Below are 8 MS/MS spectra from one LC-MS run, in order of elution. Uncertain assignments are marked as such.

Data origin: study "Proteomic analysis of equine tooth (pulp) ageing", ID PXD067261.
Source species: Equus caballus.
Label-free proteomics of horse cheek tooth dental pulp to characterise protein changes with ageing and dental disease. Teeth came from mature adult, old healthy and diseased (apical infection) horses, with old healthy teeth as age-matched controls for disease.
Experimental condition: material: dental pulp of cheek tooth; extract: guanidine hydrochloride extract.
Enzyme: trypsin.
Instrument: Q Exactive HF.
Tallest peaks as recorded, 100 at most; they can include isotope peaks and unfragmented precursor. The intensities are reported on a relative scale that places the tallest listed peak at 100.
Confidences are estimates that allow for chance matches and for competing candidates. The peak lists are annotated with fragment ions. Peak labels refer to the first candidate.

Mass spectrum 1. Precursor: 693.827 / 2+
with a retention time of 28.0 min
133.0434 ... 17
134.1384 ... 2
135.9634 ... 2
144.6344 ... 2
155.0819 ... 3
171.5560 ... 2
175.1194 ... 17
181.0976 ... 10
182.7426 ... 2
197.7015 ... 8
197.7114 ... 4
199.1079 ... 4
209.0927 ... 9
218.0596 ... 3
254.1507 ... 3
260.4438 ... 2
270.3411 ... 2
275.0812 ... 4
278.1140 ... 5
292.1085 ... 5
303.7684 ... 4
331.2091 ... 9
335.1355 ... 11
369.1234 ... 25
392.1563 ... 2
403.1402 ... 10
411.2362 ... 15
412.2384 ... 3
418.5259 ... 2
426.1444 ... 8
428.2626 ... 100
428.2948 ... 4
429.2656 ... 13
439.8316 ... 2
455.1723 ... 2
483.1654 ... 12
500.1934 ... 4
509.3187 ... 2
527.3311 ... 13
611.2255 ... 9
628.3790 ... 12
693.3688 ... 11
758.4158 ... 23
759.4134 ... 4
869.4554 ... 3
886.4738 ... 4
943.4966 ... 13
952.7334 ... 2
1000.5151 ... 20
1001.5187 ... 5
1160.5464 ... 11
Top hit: no confident match

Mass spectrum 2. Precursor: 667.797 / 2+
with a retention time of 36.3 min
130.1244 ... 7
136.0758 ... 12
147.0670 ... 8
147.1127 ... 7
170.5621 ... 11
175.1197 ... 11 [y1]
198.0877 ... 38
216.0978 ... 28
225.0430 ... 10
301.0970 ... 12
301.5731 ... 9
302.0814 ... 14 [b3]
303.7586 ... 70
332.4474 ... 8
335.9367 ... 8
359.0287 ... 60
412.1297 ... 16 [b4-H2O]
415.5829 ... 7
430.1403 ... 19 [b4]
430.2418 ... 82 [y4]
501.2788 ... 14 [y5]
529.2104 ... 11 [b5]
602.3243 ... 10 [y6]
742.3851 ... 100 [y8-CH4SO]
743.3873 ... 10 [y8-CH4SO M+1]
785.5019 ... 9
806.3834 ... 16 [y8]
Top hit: C[+39.9949]ASQVGM[+15.9949]TAPGTR, 70%

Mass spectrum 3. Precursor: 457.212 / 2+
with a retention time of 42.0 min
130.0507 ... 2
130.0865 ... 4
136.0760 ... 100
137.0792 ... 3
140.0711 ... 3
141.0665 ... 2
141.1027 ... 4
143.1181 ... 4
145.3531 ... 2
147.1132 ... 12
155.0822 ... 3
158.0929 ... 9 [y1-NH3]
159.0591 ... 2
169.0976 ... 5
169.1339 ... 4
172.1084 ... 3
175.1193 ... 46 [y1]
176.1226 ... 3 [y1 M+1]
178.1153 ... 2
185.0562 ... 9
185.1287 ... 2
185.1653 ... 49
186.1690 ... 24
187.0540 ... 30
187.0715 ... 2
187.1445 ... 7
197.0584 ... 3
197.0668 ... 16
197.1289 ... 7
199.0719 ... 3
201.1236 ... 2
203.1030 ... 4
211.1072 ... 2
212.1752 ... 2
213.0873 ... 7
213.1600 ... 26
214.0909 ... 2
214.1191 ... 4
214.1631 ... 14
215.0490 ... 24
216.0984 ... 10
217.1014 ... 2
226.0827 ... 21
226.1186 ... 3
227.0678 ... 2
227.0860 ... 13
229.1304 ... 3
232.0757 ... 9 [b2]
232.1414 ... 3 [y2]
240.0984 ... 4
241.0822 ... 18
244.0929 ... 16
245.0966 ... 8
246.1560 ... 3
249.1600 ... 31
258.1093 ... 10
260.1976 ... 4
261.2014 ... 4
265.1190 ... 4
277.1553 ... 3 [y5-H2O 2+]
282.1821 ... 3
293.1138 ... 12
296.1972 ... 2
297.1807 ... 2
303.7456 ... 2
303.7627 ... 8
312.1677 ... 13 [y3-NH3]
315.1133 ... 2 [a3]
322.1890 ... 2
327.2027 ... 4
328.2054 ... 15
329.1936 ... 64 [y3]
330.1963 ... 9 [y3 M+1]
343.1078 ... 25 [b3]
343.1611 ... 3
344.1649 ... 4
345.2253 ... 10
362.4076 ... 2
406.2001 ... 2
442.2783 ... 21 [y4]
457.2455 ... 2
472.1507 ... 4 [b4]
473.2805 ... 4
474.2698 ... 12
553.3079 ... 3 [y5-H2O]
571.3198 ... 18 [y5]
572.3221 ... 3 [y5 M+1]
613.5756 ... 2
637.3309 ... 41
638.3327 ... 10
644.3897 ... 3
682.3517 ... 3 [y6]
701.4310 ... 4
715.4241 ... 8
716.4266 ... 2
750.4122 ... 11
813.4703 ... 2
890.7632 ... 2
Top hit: C[+57.0215]AQ[-17.0265]ELPGR, 75%

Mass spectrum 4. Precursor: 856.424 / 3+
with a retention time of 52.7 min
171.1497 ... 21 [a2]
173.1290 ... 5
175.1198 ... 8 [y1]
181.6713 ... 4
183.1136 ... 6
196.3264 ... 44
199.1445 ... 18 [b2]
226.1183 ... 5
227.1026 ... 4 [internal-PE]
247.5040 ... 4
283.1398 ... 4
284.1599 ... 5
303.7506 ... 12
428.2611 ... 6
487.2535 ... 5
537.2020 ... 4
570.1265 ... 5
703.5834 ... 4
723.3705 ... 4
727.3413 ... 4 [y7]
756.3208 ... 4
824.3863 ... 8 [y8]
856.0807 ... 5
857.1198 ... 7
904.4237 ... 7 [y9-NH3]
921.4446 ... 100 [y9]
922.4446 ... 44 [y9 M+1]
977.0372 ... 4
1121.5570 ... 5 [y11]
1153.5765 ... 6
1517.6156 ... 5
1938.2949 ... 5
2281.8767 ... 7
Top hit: VVGGSGPEQEASFTVTVPPSAGSSYR isolated at M+1, 60%

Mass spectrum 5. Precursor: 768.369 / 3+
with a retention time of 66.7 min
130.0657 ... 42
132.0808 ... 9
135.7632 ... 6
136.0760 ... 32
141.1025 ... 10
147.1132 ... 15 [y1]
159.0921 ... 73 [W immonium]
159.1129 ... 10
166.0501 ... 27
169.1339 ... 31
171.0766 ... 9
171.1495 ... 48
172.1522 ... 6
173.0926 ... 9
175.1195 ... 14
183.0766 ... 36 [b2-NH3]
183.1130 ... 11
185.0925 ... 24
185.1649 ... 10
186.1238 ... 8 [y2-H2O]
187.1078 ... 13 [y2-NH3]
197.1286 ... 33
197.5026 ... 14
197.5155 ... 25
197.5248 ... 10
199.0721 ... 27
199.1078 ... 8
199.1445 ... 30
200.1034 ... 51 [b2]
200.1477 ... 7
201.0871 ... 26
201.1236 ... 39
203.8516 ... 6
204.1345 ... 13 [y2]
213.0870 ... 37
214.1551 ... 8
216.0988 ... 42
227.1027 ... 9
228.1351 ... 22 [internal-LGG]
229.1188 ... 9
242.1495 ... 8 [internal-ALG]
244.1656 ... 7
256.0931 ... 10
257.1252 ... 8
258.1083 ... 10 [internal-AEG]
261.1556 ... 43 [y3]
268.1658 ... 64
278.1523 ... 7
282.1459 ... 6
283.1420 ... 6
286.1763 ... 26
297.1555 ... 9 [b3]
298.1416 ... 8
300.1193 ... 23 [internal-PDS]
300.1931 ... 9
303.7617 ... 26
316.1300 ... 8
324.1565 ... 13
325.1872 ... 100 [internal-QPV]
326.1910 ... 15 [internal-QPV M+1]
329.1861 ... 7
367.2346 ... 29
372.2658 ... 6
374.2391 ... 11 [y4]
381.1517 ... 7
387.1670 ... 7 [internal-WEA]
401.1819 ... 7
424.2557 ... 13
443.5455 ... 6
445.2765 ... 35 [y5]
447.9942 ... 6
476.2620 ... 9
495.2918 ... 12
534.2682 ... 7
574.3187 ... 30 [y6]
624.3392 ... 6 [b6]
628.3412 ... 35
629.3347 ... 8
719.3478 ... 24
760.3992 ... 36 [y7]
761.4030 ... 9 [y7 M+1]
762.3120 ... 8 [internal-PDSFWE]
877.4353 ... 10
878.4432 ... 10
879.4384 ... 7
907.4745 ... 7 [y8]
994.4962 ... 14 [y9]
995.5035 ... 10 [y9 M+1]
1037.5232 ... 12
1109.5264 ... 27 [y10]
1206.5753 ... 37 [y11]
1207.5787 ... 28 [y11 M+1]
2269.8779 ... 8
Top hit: AQPVQ[+0.9840]VAEGSEPDSFWEALGGK, 80%; AQ[+0.9840]PVQVAEGSEPDSFWEALGGK, 10%

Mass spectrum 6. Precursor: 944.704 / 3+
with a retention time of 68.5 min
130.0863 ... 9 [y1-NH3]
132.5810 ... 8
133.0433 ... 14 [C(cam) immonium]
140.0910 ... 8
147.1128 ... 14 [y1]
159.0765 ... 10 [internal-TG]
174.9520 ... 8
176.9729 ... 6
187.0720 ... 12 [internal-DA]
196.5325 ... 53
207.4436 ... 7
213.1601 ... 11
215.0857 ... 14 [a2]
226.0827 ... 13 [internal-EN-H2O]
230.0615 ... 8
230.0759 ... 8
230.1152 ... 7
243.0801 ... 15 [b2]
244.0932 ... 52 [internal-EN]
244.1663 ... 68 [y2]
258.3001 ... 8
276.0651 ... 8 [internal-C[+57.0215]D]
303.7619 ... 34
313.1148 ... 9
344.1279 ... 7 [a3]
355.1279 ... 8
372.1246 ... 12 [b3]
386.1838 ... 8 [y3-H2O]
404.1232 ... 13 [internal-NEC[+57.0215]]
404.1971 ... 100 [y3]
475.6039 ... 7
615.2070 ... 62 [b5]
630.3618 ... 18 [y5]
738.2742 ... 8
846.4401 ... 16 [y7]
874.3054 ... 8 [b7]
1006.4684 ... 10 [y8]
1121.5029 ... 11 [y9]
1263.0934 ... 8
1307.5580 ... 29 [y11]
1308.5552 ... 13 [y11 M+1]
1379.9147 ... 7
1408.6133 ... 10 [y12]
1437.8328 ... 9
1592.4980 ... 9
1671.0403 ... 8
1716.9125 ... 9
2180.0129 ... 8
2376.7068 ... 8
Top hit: C[+39.9949]VENEC[+57.0215]VC[+57.0215]DAGFTGEDC[+57.0215]SELIC[+57.0215]PK, 75%

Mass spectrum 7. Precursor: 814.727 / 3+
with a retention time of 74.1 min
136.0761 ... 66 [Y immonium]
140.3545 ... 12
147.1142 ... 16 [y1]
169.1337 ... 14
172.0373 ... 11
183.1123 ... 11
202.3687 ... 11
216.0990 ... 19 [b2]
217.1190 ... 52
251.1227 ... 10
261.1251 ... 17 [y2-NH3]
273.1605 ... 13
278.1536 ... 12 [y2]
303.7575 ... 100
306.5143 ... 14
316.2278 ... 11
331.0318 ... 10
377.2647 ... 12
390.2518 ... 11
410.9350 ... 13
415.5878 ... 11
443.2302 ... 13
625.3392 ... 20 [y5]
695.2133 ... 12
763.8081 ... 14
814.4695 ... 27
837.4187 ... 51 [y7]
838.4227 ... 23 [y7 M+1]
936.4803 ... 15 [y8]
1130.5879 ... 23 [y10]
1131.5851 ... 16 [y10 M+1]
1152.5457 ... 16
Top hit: SQEDPYLSIYDPPVPDFTVMK isolated at M+1, 90%
Modified residues: none | Backbone bonds with an ion: 7 of 20 | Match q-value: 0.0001 | Order taken from the database: S1-Q2, E3-D11, P15-D16, F17-V19

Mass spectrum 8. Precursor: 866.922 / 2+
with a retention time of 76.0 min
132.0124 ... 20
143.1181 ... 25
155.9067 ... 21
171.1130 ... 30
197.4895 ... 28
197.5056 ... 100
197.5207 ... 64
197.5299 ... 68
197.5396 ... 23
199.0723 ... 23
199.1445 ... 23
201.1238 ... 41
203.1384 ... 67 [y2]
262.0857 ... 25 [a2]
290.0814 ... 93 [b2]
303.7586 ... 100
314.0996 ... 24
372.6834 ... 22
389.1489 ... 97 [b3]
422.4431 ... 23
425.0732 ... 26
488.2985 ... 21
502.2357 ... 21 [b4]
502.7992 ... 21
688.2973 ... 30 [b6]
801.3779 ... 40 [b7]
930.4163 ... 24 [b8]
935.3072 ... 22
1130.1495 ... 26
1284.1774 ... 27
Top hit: C[+57.0215]EVIEGLEDDTAVVAL, 90%
Modified residues: carbamidomethylation on C1 | Backbone bonds with an ion: 7 of 15 | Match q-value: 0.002 | Species: Equus caballus | Order taken from the database: C1-E2, E5-G6, D9-V14, A15-L16